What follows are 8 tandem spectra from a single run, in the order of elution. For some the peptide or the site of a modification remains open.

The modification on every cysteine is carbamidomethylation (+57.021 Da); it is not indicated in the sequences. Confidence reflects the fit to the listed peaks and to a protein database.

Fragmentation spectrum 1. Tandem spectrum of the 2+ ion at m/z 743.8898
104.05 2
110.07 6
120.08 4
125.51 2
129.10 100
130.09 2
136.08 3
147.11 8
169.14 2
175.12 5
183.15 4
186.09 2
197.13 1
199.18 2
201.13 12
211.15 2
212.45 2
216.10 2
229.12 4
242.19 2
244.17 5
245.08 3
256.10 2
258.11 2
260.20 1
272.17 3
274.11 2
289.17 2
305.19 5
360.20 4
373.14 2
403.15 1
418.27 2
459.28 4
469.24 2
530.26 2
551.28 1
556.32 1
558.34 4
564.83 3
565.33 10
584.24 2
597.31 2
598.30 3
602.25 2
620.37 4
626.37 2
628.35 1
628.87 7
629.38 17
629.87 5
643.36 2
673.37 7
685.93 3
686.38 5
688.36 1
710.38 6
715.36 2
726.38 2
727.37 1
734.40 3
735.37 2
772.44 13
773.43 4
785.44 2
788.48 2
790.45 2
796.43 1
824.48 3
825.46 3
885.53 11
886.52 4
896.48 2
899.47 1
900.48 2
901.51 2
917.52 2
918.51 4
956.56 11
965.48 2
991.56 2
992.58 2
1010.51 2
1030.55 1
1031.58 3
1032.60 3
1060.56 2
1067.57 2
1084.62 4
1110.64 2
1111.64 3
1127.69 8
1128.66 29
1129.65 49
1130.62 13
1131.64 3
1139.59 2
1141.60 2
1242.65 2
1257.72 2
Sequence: GTDEQAIVDVVANR
Estimated confidence: good, 90%
Modified residues: none | Molecular formula: C61H103N19O24 | Mass error: +15.3 ppm | From protein: Annexin A7 (ANXA7, P20073)
Peak assignments: 175.12 -> y1 | 256.10 -> b3-H2O | 274.11 -> b3 | 360.20 -> y3 | 403.15 -> b4 | 459.28 -> y4 | 558.34 -> y5 | 584.24 -> b6-H2O | 602.25 -> b6 | 673.37 -> y6 | 735.37 -> prec-NH3(2+) | 772.44 -> y7 | 885.53 -> y8 | 956.56 -> y9 | 1084.62 -> y10

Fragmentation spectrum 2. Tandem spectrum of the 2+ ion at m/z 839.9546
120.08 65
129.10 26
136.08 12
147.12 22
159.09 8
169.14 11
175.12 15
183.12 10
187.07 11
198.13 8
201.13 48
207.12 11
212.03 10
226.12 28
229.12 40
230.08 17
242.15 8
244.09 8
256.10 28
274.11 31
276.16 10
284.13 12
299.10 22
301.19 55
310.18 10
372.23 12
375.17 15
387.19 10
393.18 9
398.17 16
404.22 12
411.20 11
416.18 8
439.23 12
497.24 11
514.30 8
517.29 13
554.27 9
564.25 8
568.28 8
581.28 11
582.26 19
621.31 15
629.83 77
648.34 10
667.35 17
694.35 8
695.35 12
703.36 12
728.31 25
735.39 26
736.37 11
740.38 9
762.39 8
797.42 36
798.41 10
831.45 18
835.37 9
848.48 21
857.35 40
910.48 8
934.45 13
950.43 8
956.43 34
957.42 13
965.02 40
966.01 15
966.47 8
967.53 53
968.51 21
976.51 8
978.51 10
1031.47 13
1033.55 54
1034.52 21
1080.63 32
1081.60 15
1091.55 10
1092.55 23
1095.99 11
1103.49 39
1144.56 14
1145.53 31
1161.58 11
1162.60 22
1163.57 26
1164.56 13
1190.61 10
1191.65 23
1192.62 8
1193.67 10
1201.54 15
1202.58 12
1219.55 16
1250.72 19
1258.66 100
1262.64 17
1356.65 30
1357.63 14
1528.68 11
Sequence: GEGNAGLLGLGPEAAAPGK
Estimated confidence: good, 90%
Modified residues: none | Molecular formula: C72H119N21O25 | Mass error: +15.5 ppm | From protein: Bromodomain-containing protein 2 (BRD2, P25440)
Peak assignments: 129.10 -> y1-H2O | 147.12 -> y1 | 187.07 -> b2 | 244.09 -> b3 | 301.19 -> y3 | 372.23 -> y4 | 514.30 -> y6 | 581.28 -> b7-H2O | 582.26 -> b7-NH3 | 694.35 -> b8-H2O | 695.35 -> b8-NH3 | 740.38 -> y8 | 797.42 -> y9 | 831.45 -> prec-NH3(2+) | 967.53 -> y11 | 1080.63 -> y12 | 1193.67 -> y13 | 1250.72 -> y14

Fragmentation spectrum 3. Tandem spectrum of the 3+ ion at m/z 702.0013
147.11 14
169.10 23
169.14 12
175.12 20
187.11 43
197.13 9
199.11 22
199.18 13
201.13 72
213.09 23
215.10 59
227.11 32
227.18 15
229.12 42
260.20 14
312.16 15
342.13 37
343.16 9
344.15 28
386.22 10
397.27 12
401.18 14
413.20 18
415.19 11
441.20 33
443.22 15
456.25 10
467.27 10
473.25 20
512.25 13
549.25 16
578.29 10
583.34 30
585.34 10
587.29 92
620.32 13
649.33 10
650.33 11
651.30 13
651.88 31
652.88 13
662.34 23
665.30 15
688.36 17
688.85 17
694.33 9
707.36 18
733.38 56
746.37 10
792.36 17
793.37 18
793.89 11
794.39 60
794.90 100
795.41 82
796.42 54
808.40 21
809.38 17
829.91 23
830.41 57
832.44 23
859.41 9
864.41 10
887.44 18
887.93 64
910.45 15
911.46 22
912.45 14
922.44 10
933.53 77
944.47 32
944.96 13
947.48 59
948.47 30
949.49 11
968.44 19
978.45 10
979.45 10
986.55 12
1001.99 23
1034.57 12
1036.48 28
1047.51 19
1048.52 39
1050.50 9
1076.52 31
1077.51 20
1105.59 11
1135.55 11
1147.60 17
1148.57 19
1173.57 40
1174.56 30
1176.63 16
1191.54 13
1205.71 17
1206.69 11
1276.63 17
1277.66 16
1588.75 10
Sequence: DDLNHVDLNVCTSFSGPGR isolated at M+1
Estimated confidence: good, 90%
Modified residues: only the fixed ones | Molecular formula: C87H135N27O32S | From protein: CD109 antigen (CD109, Q6YHK3)
Peak assignments: 175.12 -> y1 | 344.15 -> b3 | 386.22 -> y4 | 473.25 -> y5 | 620.32 -> y6 | 694.33 -> b6 | 707.36 -> y7 | 808.40 -> y8 | 922.44 -> b8 | 968.44 -> y9 | 1036.48 -> b9 | 1135.55 -> b10 | 1276.63 -> y12-H2O

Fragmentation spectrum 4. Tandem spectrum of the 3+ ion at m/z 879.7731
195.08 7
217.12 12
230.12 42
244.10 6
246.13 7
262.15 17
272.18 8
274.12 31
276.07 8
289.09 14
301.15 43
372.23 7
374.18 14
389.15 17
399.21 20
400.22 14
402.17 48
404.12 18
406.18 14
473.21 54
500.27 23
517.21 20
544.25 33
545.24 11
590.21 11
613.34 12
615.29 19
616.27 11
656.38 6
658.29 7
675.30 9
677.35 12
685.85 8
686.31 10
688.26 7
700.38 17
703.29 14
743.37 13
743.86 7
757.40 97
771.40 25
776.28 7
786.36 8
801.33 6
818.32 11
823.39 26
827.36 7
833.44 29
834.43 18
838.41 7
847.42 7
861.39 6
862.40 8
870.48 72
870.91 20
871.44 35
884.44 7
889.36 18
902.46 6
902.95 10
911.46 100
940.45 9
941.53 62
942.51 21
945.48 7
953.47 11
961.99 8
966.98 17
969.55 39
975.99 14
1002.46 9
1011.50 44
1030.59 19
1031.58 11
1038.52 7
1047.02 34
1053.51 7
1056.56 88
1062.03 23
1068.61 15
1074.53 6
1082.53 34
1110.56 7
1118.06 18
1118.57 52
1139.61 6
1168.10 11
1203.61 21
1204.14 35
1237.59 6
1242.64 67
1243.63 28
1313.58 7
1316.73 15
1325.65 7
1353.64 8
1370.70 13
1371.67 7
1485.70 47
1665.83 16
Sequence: [+43.0058]-MDLAAAAEPGAGSQHLEVRDEVAEK
Estimated confidence: speculative, 25%
Peak assignments: 545.24 -> b5 | 616.27 -> b6 | 834.43 -> y15(2+) | 902.46 -> y17-H2O(2+) | 902.95 -> y17-NH3(2+) | 911.46 -> y17(2+) | 966.98 -> y18-H2O(2+) | 975.99 -> y18(2+) | 1011.50 -> y19(2+) | 1038.52 -> y20-NH3(2+) | 1047.02 -> y20(2+) | 1074.53 -> y9 | 1082.53 -> y21(2+) | 1118.06 -> y22(2+) | 1237.59 -> b24-NH3(2+) | 1313.58 -> b14

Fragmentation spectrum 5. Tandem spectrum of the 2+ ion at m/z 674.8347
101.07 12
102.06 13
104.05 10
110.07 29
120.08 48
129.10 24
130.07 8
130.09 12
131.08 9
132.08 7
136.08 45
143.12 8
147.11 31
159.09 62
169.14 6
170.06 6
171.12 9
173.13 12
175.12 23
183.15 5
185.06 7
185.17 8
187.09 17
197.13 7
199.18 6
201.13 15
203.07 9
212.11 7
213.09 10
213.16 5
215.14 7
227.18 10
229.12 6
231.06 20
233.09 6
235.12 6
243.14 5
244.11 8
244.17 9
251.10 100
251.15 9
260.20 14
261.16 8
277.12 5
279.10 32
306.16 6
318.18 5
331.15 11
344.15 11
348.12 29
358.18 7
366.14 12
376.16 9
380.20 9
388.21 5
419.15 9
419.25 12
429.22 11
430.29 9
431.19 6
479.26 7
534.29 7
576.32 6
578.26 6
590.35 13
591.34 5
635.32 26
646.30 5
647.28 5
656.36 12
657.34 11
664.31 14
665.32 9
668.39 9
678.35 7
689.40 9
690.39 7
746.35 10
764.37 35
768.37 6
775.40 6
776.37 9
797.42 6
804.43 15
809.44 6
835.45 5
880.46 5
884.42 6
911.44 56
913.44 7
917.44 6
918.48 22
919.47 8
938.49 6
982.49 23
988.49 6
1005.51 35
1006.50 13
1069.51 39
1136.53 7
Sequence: DDLSNDVCAVLK
Estimated confidence: good, 90%
Modified residues: only the fixed ones | Molecular formula: C55H93N15O22S | Mass error: +15.4 ppm | From protein: Serine/threonine-protein kinase N2 (PKN2, Q16513)
Peak assignments: 129.10 -> y1-H2O | 130.09 -> y1-NH3 | 147.11 -> y1 | 203.07 -> a2 | 231.06 -> b2 | 260.20 -> y2 | 344.15 -> b3 | 431.19 -> b4 | 590.35 -> y5 | 689.40 -> y6 | 804.43 -> y7 | 918.48 -> y8 | 988.49 -> y9-NH3 | 1005.51 -> y9

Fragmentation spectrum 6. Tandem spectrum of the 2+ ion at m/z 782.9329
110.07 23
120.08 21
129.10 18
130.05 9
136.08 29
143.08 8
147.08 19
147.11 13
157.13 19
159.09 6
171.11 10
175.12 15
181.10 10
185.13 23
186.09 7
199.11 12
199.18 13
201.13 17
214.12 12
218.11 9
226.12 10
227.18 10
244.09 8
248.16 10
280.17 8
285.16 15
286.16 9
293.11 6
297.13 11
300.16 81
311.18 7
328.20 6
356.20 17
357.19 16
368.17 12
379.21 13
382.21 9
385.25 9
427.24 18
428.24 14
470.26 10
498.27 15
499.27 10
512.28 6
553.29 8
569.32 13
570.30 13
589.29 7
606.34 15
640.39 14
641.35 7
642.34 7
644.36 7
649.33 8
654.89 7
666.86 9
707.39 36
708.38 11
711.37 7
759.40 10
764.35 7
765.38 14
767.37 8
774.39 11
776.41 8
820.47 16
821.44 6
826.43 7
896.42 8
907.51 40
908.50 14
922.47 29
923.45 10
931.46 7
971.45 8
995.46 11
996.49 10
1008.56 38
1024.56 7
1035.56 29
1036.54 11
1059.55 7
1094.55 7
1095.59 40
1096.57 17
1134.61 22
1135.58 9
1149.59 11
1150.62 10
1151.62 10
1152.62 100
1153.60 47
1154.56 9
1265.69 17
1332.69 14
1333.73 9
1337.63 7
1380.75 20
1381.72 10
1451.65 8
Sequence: IADLGSTSITNLGFR
Estimated confidence: firm, 99%
Modified residues: none | Molecular formula: C68H113N19O23 | Mass error: +16.3 ppm | From protein: Protein FAM3C (FAM3C, Q92520)
Peak assignments: 120.08 -> imm F | 157.13 -> a2 | 175.12 -> y1 | 185.13 -> b2 | 285.16 -> internal NLG | 300.16 -> b3 | 379.21 -> y3 | 470.26 -> b5 | 606.34 -> y5 | 707.39 -> y6 | 820.47 -> y7 | 907.51 -> y8 | 1008.56 -> y9 | 1095.59 -> y10 | 1134.61 -> y11-H2O | 1135.58 -> y11-NH3 | 1152.62 -> y11 | 1265.69 -> y12 | 1380.75 -> y13

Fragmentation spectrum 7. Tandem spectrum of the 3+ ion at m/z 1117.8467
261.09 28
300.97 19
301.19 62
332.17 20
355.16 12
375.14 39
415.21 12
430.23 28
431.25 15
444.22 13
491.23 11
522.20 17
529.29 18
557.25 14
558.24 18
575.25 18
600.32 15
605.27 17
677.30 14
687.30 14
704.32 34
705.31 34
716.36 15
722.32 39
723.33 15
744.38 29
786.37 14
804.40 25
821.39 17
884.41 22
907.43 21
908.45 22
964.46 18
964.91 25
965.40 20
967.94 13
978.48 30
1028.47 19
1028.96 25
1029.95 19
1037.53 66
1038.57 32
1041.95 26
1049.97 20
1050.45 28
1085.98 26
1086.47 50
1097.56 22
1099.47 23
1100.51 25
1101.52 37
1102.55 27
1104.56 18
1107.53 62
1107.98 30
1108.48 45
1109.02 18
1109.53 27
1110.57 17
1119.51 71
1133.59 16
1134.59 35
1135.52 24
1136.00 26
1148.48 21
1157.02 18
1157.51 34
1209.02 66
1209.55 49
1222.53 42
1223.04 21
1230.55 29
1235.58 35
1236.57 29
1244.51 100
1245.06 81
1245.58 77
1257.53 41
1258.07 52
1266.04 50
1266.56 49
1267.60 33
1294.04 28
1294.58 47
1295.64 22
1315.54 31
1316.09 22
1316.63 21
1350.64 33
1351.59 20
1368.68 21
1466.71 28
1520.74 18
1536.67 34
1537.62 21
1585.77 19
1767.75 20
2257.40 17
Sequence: TVMENFVAFVDK[+43.0058]CCAADDKEACFAVEGPK
Estimated confidence: fair, 70%
Lower-ranked matches: TVMENFVAFVDKCCAADDK[+43.0058]EACFAVEGPK (speculative, 5%)
Peak assignments (first sequence): 301.19 -> y3 | 375.14 -> internal MEN | 430.23 -> y4 | 522.20 -> internal MENF | 529.29 -> y5 | 575.25 -> b5 | 704.32 -> b6-H2O | 722.32 -> b6 | 821.39 -> b7 | 907.43 -> y8 | 978.48 -> y9 | 1049.97 -> y18(2+) | 1107.53 -> y10 | 1148.48 -> y20-NH3(2+) | 1157.02 -> y20(2+) | 1223.04 -> b21(2+) | 1230.55 -> y21(2+) | 1235.58 -> y11 | 1236.57 -> b11-NH3 | 1257.53 -> y22-NH3(2+) | 1266.04 -> y22(2+) | 1294.04 -> b22-H2O(2+) | 1350.64 -> y12 | 1536.67 -> y14 | 1767.75 -> y16

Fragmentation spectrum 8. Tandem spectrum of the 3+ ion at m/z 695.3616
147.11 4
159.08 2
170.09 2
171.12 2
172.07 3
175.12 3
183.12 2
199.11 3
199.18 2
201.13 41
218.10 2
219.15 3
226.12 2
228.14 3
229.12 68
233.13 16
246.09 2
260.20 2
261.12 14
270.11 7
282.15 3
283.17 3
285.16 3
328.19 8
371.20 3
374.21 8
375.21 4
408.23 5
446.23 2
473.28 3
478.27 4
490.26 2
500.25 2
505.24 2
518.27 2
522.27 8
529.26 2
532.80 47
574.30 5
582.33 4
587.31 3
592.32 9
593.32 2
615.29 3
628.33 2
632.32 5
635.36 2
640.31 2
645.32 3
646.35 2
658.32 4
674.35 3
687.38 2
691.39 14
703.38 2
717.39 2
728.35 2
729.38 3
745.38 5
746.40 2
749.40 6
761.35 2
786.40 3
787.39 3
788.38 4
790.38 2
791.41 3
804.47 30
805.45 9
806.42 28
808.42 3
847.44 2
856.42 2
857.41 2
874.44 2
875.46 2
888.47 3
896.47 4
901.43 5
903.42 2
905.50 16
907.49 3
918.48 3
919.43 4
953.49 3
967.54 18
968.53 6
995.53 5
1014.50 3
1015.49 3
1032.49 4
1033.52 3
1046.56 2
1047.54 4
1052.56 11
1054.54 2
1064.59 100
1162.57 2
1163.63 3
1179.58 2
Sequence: GTEPTTAFNLFVGNLNFNK
Estimated confidence: firm, 99%
Modified residues: none | Molecular formula: C95H142N24O29 | Mass error: +12.2 ppm | From protein: Nucleolin (NCL, P19338)
Peak assignments: 147.11 -> y1 | 159.08 -> b2 | 270.11 -> b3-H2O | 375.21 -> y6(2+) | 408.23 -> y3 | 505.24 -> y4-NH3 | 518.27 -> y9-NH3(2+) | 522.27 -> y4 | 635.36 -> y5 | 640.31 -> b7-H2O | 749.40 -> y6 | 791.41 -> y14-NH3(2+) | 806.42 -> y7 | 888.47 -> y8-NH3 | 905.50 -> y8 | 919.43 -> b9 | 1014.50 -> b10-H2O | 1015.49 -> b10-NH3 | 1032.49 -> b10 | 1052.56 -> y9 | 1179.58 -> b11

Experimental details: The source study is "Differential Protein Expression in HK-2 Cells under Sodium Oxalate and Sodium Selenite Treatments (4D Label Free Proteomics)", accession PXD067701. Sample: Homo sapiens. Recorded for this sample: strain: HK-2; material: cells. Protease for the digest: trypsin. MS/MS on Q Exactive, fragmentation by HCD.